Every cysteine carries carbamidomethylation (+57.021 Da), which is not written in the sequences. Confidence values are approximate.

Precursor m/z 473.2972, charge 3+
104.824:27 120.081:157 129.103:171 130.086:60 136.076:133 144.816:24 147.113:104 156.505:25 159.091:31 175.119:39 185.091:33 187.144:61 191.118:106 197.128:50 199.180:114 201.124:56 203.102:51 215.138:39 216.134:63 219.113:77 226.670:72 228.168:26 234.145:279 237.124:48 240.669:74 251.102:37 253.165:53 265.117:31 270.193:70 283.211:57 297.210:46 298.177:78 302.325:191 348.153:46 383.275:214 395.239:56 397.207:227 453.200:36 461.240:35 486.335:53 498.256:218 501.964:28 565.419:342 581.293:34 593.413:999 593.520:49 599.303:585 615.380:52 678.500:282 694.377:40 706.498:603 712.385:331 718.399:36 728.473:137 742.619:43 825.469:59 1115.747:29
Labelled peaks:
- y1 +K, 147.113
- y2 +S, 234.145
- y3 +Y, 397.207
- y4 +T, 498.256
- y5 +T, 599.303
- y6 +I, 712.385
- y7 +I, 825.469
- b2 +IR, 270.193
- b3 +L, 383.275
- b4^2+ +P, 240.669
- b5 +L, 593.413
- b5^2+, 297.210
- b6 +I, 706.498
- y1-H2O, 129.103
- y1-NH3, 130.086
- y2-H2O, 216.134
- y5-H2O, 581.293
- y6-H2O, 694.377
- b2-NH3, 253.165
- a5, 565.419
- a6, 678.500
- internal TT-H2O, 185.091
- internal IT-CO, 187.144
- internal IT-H2O, 197.128
- internal TT, 203.102
- internal IT, 215.138
- internal TY-CO, 237.124
- internal YS, 251.102
- internal TY, 265.117
- internal TTYS, 453.200
- imm. Y, 136.076
Match: IRLPLIITTYSK (prob. 0.99)
Formula: C67H116N16O17
Share of listed intensity explained: 77%
From protein: non-specific serine/threonine protein kinase (QR46_1624, A0A132NWF2)
Residues: 301-312
Taxon: Giardia duodenalis
Precursor neutral mass: 1416.870 Da
Order not fixed by the main ion series: I1-R2

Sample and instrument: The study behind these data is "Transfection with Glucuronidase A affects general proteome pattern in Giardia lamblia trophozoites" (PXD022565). The sample is from Giardia duodenalis assemblage B. Sample conditions: strain: WBC6; material: trophozoites; genotype: wild type (untransfected); medium: modified TYI-S-33. Proteolytic enzyme: trypsin. Precursors were fragmented using HCD; instrument: Q Exactive HF.